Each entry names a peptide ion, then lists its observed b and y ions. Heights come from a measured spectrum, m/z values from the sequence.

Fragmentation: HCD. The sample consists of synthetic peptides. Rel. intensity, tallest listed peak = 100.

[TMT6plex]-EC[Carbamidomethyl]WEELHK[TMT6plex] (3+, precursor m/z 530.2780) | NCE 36
#1 257.171: 100 "y(2)^2"
#2 313.713: 17 "y(3)^2"
#3 359.213: 13 "b(1)"
#4 376.276: 100 "y(1)"
#5 378.234: 3 "y(4)^2"
#6 442.756: 2 "y(5)^2"
#7 513.335: 99 "y(2)"
#8 519.243: 41 "b(2)"
#9 607.279: 4 "b(7)^2"
#10 615.811: 4 "y(7)^2"
#11 626.419: 21 "y(3)"
#12 705.323: 45 "b(3)"
#13 755.461: 12 "y(4)"
#14 834.365: 49 "b(4)"
#15 884.504: 4 "y(5)"
#16 963.408: 73 "b(5)"
#17 1076.492: 20 "b(6)"

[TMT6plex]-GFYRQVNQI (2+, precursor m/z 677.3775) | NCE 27
#1 260.160: 13 "y(2)"
#2 287.192: 10 "b(1)"
#3 374.203: 14 "y(3)"
#4 377.216: 9 "b(4)^2"
#5 434.260: 11 "b(2)"
#6 441.245: 4 "b(5)^2"
#7 473.272: 4 "y(4)"
#8 490.779: 14 "b(6)^2"
#9 547.801: 28 "b(7)^2"
#10 597.323: 11 "b(3)"
#11 611.830: 100 "b(8)^2"
#12 753.424: 9 "b(4)"
#13 920.495: 6 "y(7)"
#14 1094.594: 8 "b(7)"

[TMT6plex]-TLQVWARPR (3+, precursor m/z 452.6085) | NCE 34
#1 175.119: 88 "y(1)"
#2 250.159: 6 "y(4)^2"
#3 272.172: 27 "y(2)"
#4 331.218: 20 "b(1)"
#5 343.198: 12 "y(5)^2"
#6 392.732: 9 "y(6)^2"
#7 428.273: 6 "y(3)"
#8 444.302: 66 "b(2)"
#9 456.762: 11 "y(7)^2"
#10 499.310: 23 "y(4)"
#11 513.304: 13 "y(8)^2"
#12 542.827: 13 "b(7)^2"
#13 572.361: 100 "b(3)"
#14 591.353: 17 "b(8)^2"
#15 671.429: 38 "b(4)"
#16 685.389: 26 "y(5)"
#17 784.458: 10 "y(6)"

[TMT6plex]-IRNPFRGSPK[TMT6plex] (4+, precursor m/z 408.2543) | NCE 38
#1 237.168: 43 "y(2)^2"
#2 250.181: 46 "b(2)^2"
#3 280.684: 1 "y(3)^2"
#4 307.203: 33 "b(3)^2"
#5 338.545: 12 "b(6)^3"
#6 339.873: 9 "y(7)^3"
#7 343.254: 24 "b(1)"
#8 355.729: 8 "b(4)^2"
#9 357.552: 15 "b(7)^3"
#10 376.276: 100 "y(1)"
#11 386.563: 6 "b(8)^3"
#12 387.245: 5 "y(5)^2"
#13 418.914: 4 "b(9)^3"
#14 429.263: 16 "b(5)^2"
#15 429.921: 2 "y(9)^3"
#16 460.779: 23 "y(6)^2"
#17 473.328: 89 "y(2)"
#18 499.355: 6 "b(2)"
#19 507.314: 2 "b(6)^2"
#20 509.306: 72 "y(7)^2"
#21 560.361: 6 "y(3)"
#22 566.327: 18 "y(8)^2"
#23 613.398: 2 "b(3)"
#24 617.382: 17 "y(4)"
#25 627.867: 8 "b(9)^2"
#26 857.519: 1 "b(5)"

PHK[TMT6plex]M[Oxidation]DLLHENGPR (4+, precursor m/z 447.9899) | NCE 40
#1 175.119: 100 "y(1)"
#2 235.119: 62 "b(2)"
#3 272.172: 13 "y(2)"
#4 296.692: 10 "b(3)^2"
#5 329.193: 34 "y(3)"
#6 355.172: 45 "y(6)^2"
#7 427.723: 20 "b(5)^2"
#8 443.236: 61 "y(4)"
#9 468.257: 5 "y(8)^2"
#10 484.265: 12 "b(6)^2"
#11 540.807: 8 "b(7)^2"
#12 572.279: 93 "y(5)"
#13 709.338: 60 "y(6)"
#14 822.422: 18 "y(7)"
#15 935.506: 9 "y(8)"

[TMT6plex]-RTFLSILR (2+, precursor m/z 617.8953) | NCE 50
#1 175.119: 100 "y(1)"
#2 288.203: 8 "y(2)"
#3 301.205: 2 "y(5)^2"
#4 374.239: 4 "b(4)^2"
#5 386.271: 16 "b(1)"
#6 401.287: 3 "y(3)"
#7 417.755: 6 "b(5)^2"
#8 487.319: 6 "b(2)"
#9 488.319: 9 "y(4)"
#10 601.403: 5 "y(5)"
#11 634.387: 8 "b(3)"
#12 747.471: 9 "b(4)"
#13 748.472: 7 "y(6)"
#14 834.503: 10 "b(5)"
#15 849.519: 5 "y(7)"

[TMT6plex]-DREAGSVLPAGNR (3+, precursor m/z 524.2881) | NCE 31
#1 175.119: 16 "y(1)"
#2 251.153: 5 "b(2)^2"
#3 257.640: 33 "y(5)^2"
#4 314.182: 5 "y(6)^2"
#5 315.674: 6 "b(3)^2"
#6 345.197: 4 "b(1)"
#7 346.183: 4 "y(3)"
#8 351.193: 3 "b(4)^2"
#9 379.703: 2 "b(5)^2"
#10 417.220: 10 "y(4)"
#11 423.219: 12 "b(6)^2"
#12 472.754: 37 "b(7)^2"
#13 514.273: 100 "y(5)"
#14 529.296: 78 "b(8)^2"
#15 577.822: 5 "b(9)^2"
#16 613.341: 17 "b(10)^2"
#17 613.834: 17 "y(12)^2"
#18 627.357: 15 "y(6)"
#19 641.851: 12 "b(11)^2"
#20 698.873: 17 "b(12)^2"
#21 726.426: 5 "y(7)"
#22 813.458: 3 "y(8)"
#23 845.431: 3 "b(6)"
#24 870.479: 3 "y(9)"
#25 941.516: 4 "y(10)"
#26 944.500: 13 "b(7)"
#27 1057.584: 11 "b(8)"
#28 1070.559: 3 "y(11)"

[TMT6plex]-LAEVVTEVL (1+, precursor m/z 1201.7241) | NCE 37
#1 343.254: 27 "b(1)"
#2 414.291: 25 "b(2)"
#3 543.334: 100 "b(3)"
#4 642.402: 52 "b(4)"
#5 741.471: 24 "b(5)"
#6 842.518: 10 "b(6)"
#7 971.561: 8 "b(7)"
#8 1070.630: 2 "b(8)"

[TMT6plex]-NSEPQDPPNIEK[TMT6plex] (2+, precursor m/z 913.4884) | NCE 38
#1 344.213: 24 "b(1)"
#2 376.276: 28 "y(1)"
#3 431.245: 22 "b(2)"
#4 463.779: 9 "y(6)^2"
#5 505.318: 16 "y(2)"
#6 560.288: 64 "b(3)"
#7 618.402: 7 "y(3)"
#8 657.341: 4 "b(4)"
#9 732.445: 7 "y(4)"
#10 785.399: 8 "b(5)"
#11 829.498: 17 "y(5)"
#12 900.426: 71 "b(6)"
#13 926.551: 100 "y(6)"
#14 1041.578: 2 "y(7)"
#15 1266.689: 5 "y(9)"

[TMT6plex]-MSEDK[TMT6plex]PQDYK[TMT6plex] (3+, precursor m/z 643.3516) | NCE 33
#1 361.211: 8 "b(1)"
#2 376.276: 7 "y(1)"
#3 440.242: 4 "y(5)^2"
#4 448.243: 2 "b(2)"
#5 525.289: 28 "b(5)^2"
#6 539.339: 41 "y(2)"
#7 573.815: 3 "b(6)^2"
#8 577.285: 5 "b(3)"
#9 618.871: 100 "y(6)^2"
#10 637.844: 6 "b(7)^2"
#11 654.366: 6 "y(3)"
#12 676.385: 8 "y(7)^2"
#13 692.312: 49 "b(4)"
#14 695.358: 61 "b(8)^2"
#15 740.906: 2 "y(8)^2"
#16 776.890: 5 "b(9)^2"
#17 782.425: 2 "y(4)"
#18 784.422: 13 "y(9)^2"
#19 879.477: 14 "y(5)"

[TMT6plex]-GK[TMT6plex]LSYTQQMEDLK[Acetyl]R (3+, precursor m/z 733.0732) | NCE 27
#1 175.119: 51 "y(1)"
#2 322.728: 5 "b(2)^2"
#3 345.224: 7 "y(2)"
#4 379.270: 14 "b(3)^2"
#5 422.786: 28 "b(4)^2"
#6 458.309: 100 "y(3)"
#7 504.318: 38 "b(5)^2"
#8 545.271: 3 "y(8)^2"
#9 554.842: 45 "b(6)^2"
#10 573.336: 22 "y(4)"
#11 618.871: 58 "b(7)^2"
#12 682.901: 70 "b(8)^2"
#13 702.378: 27 "y(5)"
#14 748.421: 27 "b(9)^2"
#15 812.942: 23 "b(10)^2"
#16 833.419: 23 "y(6)"
#17 844.566: 6 "b(4)"
#18 870.456: 76 "b(11)^2"
#19 926.998: 15 "b(12)^2"
#20 961.477: 15 "y(7)"
#21 1012.050: 10 "b(13)^2"
#22 1089.536: 8 "y(8)"
#23 1190.583: 6 "y(9)"

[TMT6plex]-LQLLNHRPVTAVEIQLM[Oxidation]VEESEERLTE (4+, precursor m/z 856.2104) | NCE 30
#1 148.060: 6 "y(1)"
#2 249.108: 12 "y(2)"
#3 343.254: 2 "b(1)"
#4 362.192: 1 "y(3)"
#5 491.635: 3 "b(11)^3"
#6 518.293: 7 "y(4)"
#7 524.658: 5 "b(12)^3"
#8 552.846: 3 "b(7)^2"
#9 567.672: 43 "b(13)^3"
#10 605.367: 15 "b(14)^3"
#11 647.336: 8 "y(5)"
#12 648.053: 50 "b(15)^3"
#13 650.906: 2 "b(9)^2"
#14 684.303: 1 "y(11)^2"
#15 685.747: 18 "b(16)^3"
#16 701.430: 2 "b(10)^2"
#17 734.759: 18 "b(17)^3"
#18 736.949: 12 "b(11)^2"
#19 740.845: 2 "y(12)^2"
#20 767.782: 3 "b(18)^3"
#21 776.378: 9 "y(6)"
#22 786.483: 21 "b(12)^2"
#23 810.796: 3 "b(19)^3"
#24 851.004: 100 "b(13)^2"
#25 853.810: 1 "b(20)^3"
#26 863.411: 20 "y(7)"
#27 907.546: 50 "b(14)^2"
#28 971.575: 82 "b(15)^2"
#29 992.453: 23 "y(8)"
#30 1020.883: 17 "b(24)^3"
#31 1028.117: 22 "b(16)^2"
#32 1058.578: 13 "b(25)^3"
#33 1101.635: 13 "b(17)^2"
#34 1121.496: 38 "y(9)"
#35 1151.169: 2 "b(18)^2"
#36 1220.564: 27 "y(10)"
#37 1367.599: 13 "y(11)"
#38 1480.684: 6 "y(12)"
#39 1608.742: 1 "y(13)"

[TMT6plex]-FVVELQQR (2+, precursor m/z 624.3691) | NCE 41
#1 175.119: 53 "y(1)"
#2 303.178: 11 "y(2)"
#3 377.239: 58 "b(1)"
#4 431.236: 8 "y(3)"
#5 476.307: 61 "b(2)"
#6 544.320: 40 "y(4)"
#7 575.375: 48 "b(3)"
#8 673.363: 11 "y(5)"
#9 704.418: 100 "b(4)"
#10 772.431: 18 "y(6)"
#11 817.502: 21 "b(5)"
#12 871.500: 25 "y(7)"
#13 945.561: 6 "b(6)"